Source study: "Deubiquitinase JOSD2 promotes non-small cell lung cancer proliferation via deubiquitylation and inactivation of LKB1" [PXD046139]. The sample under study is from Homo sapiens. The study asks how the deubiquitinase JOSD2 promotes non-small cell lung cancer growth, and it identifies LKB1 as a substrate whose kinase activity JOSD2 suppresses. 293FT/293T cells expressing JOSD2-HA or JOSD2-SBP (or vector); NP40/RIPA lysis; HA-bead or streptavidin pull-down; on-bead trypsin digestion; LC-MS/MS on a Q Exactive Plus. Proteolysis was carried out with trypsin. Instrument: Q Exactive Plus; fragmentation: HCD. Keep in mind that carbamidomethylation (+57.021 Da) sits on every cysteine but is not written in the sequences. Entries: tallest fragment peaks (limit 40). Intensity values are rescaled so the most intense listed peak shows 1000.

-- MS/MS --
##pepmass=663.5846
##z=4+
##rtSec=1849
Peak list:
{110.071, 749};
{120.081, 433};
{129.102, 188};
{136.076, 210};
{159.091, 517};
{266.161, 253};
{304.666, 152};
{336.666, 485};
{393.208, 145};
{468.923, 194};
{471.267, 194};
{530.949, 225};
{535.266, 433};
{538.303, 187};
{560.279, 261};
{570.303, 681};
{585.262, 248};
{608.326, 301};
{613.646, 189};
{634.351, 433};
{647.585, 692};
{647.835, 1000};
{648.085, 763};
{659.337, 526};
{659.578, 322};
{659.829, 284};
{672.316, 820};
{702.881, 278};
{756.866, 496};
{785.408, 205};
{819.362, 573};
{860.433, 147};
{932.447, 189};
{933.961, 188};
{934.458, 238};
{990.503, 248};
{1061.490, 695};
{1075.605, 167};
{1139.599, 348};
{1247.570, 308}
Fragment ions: none made
Match: unassigned